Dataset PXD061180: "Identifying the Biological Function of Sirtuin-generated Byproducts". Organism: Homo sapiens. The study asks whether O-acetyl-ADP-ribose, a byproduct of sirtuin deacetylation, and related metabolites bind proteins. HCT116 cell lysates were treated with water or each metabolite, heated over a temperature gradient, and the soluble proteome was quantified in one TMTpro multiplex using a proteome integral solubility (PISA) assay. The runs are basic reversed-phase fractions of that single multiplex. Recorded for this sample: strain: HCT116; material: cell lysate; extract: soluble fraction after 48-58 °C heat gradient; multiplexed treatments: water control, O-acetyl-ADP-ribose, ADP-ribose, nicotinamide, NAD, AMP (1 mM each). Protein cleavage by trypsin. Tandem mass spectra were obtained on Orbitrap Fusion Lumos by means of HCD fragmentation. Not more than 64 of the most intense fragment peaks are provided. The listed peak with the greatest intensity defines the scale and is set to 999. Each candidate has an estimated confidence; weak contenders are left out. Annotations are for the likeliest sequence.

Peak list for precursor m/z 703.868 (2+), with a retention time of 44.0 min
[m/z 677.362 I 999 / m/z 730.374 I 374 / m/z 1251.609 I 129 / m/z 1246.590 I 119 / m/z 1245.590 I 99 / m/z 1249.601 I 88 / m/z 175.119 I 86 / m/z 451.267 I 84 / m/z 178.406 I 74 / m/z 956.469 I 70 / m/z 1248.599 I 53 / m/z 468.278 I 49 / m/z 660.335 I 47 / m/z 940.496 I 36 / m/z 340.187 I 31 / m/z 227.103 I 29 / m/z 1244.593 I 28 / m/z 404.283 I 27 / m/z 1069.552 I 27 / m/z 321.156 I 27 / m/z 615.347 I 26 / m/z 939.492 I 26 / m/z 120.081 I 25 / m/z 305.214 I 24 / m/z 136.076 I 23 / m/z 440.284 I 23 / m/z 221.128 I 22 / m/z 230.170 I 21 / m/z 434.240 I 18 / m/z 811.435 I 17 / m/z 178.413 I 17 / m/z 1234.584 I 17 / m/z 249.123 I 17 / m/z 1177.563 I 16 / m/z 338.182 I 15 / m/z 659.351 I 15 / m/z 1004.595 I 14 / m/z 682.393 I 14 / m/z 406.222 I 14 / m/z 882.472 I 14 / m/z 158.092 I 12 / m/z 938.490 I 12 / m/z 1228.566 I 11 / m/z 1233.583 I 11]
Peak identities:
- y1, 175.119
- y2, 338.182
- y3, 451.267
- y5, 677.362
- b1, 468.278
- b2, 615.347
- b3, 730.374
- b5, 956.469
- b6, 1069.552
- y1-NH3, 158.092
- y2-NH3, 321.156
- y3-NH3, 434.240
- y5-H2O, 659.351
- y5-NH3, 660.335
- a1, 440.284
- int. PE, 227.103
- int. PEL, 340.187
- immonium F, 120.081
- immonium Y, 136.076
- intact tag, 305.214
Sequence: [+304.2071]-YFDPELYR
Probability correct: 99%
PTMs: a TMTpro tag on the N-terminus
Theoretical neutral mass: 1405.7203 Da
Taxon: Homo sapiens
Precursor neutral mass: 1405.721 Da
Specificity: one end was not made by the enzyme
Order taken from the database: P4-E5